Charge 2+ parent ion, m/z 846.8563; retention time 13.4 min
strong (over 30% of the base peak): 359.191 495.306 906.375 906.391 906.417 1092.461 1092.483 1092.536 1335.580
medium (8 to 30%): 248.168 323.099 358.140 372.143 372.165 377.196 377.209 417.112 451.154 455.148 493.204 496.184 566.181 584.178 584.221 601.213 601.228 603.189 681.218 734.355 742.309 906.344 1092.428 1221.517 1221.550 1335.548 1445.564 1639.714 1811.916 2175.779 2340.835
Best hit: DNQNEWGDEDLETK (secure, 99%)
Matched intensity: 42% | Backbone bonds with an ion: 7 of 13 | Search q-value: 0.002 | Species: Homo sapiens | Observed mass: 1691.698 Da | Stretches of unproven order: D1-Q3, G7-D8, E9-L11, T13-K14
Fragment annotation: 248.168 (y2 +TK) | 377.209 (y3 +E) | 734.355 (y6 +EDL) | 906.417 (y8 +GD) | 1092.483 (y9 +W) | 1221.517 (y10 +E) | 1335.580 (y11 +N) | 358.140 (b3 +DNQ) | 601.228 (b5 +NE) | 1445.564 (b12) | 359.191 (y3-H2O) | 455.148 (b4-NH3)

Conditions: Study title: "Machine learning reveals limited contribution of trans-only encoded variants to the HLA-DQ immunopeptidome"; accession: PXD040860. Sample organism: Homo sapiens. Conditions of this sample: run type: fraction series; strain: IHW09004; material: HLA-homozygous B lymphoblastoid cells; medium: RPMI with 15% fetal bovine serum and sodium pyruvate; extract: HLA-DQ-bound peptides (SPVL3 antibody affinity eluate); fraction: RP-HPLC fraction 18. The peptides were measured without protease digestion. The instrument in this experiment was TripleTOF 5600.